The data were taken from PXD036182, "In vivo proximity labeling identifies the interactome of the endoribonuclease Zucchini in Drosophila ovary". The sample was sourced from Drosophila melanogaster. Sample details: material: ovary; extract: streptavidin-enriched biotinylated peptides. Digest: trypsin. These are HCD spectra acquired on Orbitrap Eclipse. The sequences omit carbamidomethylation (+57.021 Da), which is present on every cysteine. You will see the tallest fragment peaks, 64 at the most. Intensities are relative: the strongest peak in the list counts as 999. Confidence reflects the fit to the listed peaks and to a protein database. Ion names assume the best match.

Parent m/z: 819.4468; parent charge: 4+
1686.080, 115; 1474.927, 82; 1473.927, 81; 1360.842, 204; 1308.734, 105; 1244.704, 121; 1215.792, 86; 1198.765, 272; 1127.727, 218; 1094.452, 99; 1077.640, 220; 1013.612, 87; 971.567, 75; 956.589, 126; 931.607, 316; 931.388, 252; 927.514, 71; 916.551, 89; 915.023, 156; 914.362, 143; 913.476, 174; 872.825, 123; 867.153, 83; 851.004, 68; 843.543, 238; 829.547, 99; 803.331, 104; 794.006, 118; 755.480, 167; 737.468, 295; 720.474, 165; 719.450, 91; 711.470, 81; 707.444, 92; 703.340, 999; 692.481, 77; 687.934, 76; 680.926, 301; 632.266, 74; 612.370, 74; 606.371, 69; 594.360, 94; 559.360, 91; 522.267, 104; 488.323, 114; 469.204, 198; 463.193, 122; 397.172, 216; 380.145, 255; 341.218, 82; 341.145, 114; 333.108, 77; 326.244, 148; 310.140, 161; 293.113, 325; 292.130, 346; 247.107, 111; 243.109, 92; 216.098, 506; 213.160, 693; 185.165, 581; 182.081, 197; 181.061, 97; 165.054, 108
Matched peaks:
* 182.08 = y(1)+
* 185.17 = a(2)+
* 213.16 = b(2)+
* 216.10 = SQ internal
* 243.11 = NQ internal
* 292.13 = y(2)-H2O+
* 293.11 = y(2)-NH3+
* 310.14 = y(2)+
* 326.24 = b(3)+
* 341.15 = PEN internal
* 380.15 = y(3)-NH3+
* 397.17 = y(3)+
* 463.19 = NQYG internal
* 469.20 = PENQ internal
* 488.32 = KLFV internal
* 606.37 = PIRPAA internal
* 632.27 = PENQY internal
* 692.48 = b(6)+
* 711.47 = b(14)-H2O++
* 720.47 = b(14)++
* 794.01 = b(15)++
* 843.54 = b(16)++
* 872.83 = b(24)+++
* 931.61 = b(9)+
* 956.59 = b(18)++
* 1013.61 = b(19)++
* 1077.64 = b(20)++
* 1127.73 = b(11)+
* 1198.77 = b(12)+
* 1244.70 = b(23)++
* 1308.73 = b(24)++
* 1686.08 = b(16)+
Call: VILPIRPAAPVAKLFVPENQYGNQYVSQY [99%]
PTMs: none
Chemical formula: C154H236N38O41
Theoretical neutral mass: 3273.7550 Da
Mass error: +0.9 ppm
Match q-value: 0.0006
Protein match: Chorion protein S19 (Cp19, P07186)
Organism: Drosophila melanogaster
Precursor neutral mass: 3273.758 Da
Peptide ends: one end was not made by the enzyme